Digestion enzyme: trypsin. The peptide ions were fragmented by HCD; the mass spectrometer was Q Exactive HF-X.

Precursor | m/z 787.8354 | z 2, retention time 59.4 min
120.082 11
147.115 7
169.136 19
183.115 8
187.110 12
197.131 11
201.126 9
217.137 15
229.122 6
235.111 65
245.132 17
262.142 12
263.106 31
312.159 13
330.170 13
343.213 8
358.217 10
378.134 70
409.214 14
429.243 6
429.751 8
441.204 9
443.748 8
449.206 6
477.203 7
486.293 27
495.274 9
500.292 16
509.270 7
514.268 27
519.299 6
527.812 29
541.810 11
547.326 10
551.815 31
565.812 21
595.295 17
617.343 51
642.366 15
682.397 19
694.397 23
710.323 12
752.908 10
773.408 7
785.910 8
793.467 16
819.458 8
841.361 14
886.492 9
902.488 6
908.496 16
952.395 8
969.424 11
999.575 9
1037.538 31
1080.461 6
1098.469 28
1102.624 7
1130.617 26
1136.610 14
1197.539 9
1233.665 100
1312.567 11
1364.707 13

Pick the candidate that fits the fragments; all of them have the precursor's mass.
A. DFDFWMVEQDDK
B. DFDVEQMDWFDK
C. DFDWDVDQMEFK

B, i.e. DFDVEQMDWFDK.

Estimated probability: 0.99
Fragment assignments:
120.082 imm. F
147.115 y1
235.111 a2
262.142 y2
263.106 b2
378.134 b3
409.214 y3
449.206 a4
477.203 b4
595.295 y4
710.323 y5
841.361 y6
952.395 y7-NH3
969.424 y7
1080.461 y8-H2O
1098.469 y8
1197.539 y9
1312.567 y10